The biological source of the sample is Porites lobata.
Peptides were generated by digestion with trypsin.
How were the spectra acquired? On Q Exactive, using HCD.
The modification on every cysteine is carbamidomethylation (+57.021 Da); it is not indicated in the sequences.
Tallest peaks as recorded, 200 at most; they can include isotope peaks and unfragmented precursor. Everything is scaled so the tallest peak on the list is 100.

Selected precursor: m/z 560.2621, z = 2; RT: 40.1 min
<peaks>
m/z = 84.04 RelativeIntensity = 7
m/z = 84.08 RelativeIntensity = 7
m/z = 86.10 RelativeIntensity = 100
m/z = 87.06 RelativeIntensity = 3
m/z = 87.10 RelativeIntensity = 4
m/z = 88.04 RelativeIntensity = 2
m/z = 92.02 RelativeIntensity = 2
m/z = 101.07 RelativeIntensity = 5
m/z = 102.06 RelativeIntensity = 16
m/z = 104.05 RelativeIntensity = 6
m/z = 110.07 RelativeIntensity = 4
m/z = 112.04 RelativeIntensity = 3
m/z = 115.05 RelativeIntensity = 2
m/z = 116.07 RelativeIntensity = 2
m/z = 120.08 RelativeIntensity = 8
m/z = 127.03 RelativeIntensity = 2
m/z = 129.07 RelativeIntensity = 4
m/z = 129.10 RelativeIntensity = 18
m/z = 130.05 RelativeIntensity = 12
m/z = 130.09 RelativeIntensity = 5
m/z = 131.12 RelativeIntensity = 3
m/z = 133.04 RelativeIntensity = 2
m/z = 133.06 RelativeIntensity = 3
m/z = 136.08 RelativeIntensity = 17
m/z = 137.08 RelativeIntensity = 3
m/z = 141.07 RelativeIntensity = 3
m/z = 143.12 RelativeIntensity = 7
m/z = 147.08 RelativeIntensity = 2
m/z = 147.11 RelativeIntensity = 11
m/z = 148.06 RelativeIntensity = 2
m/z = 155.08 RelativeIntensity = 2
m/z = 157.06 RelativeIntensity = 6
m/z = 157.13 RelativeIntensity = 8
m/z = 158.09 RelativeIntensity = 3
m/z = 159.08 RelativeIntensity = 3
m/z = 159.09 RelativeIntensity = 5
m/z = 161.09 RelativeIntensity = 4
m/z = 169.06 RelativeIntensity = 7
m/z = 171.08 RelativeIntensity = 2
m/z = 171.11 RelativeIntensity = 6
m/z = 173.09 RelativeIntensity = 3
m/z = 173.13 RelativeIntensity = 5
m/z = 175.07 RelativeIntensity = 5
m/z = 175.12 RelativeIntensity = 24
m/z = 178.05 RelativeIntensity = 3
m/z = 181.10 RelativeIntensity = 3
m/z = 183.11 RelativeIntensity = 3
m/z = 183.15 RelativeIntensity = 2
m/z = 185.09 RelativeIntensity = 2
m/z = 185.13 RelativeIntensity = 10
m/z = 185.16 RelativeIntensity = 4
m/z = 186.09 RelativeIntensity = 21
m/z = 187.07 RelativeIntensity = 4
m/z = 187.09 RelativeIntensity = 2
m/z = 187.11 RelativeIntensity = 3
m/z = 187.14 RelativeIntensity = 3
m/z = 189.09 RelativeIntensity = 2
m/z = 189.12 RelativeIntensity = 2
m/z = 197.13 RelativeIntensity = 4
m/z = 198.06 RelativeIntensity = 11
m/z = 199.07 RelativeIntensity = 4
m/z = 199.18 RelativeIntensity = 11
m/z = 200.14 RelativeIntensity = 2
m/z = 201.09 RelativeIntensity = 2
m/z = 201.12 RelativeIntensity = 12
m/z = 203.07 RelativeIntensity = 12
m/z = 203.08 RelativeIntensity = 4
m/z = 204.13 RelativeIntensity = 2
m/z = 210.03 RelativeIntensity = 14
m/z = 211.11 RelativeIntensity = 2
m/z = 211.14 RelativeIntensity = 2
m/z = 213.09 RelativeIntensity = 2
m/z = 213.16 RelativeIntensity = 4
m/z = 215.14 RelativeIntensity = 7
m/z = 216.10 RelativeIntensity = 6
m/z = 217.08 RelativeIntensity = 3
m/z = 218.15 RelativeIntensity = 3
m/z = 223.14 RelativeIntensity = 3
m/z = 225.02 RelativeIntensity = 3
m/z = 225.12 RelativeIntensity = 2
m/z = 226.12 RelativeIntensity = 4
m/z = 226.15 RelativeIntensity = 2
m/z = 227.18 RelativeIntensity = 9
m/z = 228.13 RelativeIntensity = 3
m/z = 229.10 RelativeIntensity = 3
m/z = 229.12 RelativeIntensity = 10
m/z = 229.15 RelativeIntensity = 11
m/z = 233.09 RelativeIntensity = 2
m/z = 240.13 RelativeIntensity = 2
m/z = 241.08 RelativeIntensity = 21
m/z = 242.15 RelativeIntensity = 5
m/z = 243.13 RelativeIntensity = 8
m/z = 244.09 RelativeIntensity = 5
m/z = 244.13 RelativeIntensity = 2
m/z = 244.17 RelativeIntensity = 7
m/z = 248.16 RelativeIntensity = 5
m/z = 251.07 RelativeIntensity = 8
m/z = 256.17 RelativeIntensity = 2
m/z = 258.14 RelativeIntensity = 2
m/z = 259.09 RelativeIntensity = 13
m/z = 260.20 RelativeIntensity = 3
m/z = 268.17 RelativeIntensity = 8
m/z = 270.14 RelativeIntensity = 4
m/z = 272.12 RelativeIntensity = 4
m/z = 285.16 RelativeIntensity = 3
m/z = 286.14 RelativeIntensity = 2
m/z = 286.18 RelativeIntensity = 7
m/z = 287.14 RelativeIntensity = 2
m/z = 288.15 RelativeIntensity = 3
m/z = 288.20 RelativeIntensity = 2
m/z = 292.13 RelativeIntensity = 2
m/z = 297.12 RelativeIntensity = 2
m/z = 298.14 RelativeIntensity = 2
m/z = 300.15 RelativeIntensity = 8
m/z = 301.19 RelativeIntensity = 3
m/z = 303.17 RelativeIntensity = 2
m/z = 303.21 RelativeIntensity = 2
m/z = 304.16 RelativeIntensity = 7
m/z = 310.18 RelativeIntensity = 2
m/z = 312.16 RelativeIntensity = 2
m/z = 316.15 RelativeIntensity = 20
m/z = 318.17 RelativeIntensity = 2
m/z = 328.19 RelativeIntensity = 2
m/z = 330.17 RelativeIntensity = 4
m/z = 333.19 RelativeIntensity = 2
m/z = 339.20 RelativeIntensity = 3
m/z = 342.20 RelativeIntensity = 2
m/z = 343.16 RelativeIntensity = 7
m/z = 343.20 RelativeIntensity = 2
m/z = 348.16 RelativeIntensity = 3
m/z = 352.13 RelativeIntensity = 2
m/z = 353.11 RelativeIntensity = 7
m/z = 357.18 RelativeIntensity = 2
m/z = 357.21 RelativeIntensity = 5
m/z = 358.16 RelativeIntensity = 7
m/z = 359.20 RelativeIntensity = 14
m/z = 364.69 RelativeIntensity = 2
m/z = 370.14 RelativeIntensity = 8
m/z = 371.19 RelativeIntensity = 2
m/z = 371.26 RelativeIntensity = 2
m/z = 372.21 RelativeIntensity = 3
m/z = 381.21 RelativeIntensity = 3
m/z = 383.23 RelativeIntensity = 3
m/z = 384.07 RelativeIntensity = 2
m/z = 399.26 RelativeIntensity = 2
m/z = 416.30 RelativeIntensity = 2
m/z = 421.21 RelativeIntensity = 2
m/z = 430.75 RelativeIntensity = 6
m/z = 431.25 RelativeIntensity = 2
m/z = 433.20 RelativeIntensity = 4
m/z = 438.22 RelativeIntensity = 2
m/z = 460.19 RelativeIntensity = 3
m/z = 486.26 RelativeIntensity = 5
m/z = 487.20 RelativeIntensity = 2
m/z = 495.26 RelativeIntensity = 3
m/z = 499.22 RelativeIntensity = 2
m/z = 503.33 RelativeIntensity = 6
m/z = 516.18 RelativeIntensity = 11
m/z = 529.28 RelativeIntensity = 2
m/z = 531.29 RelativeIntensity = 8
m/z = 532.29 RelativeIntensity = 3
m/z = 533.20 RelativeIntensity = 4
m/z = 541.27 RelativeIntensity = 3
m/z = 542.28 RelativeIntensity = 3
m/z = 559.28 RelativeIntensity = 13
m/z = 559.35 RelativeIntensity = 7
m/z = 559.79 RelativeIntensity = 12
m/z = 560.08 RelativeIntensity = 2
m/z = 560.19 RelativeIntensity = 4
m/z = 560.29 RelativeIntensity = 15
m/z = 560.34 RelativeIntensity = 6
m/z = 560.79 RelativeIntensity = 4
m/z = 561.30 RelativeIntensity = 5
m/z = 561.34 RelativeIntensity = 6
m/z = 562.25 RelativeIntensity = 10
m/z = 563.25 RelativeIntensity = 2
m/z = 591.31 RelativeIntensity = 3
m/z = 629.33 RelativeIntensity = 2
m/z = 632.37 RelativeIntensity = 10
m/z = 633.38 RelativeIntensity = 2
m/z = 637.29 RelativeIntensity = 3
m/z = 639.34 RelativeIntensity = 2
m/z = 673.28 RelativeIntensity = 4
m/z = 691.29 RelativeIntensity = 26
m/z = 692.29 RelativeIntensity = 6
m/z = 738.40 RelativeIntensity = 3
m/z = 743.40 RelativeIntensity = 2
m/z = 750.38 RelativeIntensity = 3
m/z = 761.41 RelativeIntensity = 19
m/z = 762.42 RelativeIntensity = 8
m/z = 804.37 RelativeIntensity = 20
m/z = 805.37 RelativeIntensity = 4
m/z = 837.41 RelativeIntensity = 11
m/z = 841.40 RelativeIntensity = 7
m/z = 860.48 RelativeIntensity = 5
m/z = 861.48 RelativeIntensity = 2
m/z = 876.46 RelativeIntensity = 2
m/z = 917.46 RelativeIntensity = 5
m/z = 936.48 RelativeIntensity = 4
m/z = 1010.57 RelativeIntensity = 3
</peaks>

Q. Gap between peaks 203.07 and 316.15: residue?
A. Measured gap 113.08 versus residue mass 113.08: a match to leucine or isoleucine (L/I).

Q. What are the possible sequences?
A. {"SDLLEEEER": 0.99}

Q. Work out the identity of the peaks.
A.
m/z 84.04: imm(E-H2O)
m/z 86.10: imm(L/I)
m/z 87.10: imm(L/I) isotope
m/z 88.04: imm(D)
m/z 102.06: imm(E)
m/z 158.09: y1-NH3
m/z 175.07: a2
m/z 175.12: y1
m/z 203.07: b2
m/z 287.14: y2-NH3
m/z 288.15: a3
m/z 298.14: b3-H2O
m/z 304.16: y2
m/z 316.15: b3
m/z 342.20: int DLL
m/z 433.20: y3
m/z 562.25: y4
m/z 563.25: y4 isotope
m/z 673.28: y5-H2O
m/z 691.29: y5
m/z 692.29: y5 isotope
m/z 804.37: y6
m/z 805.37: y6 isotope
m/z 917.46: y7

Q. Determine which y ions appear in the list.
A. y1, y2, y3, y4, y5, y6 and y7.

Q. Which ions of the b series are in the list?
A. b2 and b3.

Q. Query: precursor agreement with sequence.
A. Referenced to the computed m/z of 560.2619, the error is +0.4 ppm.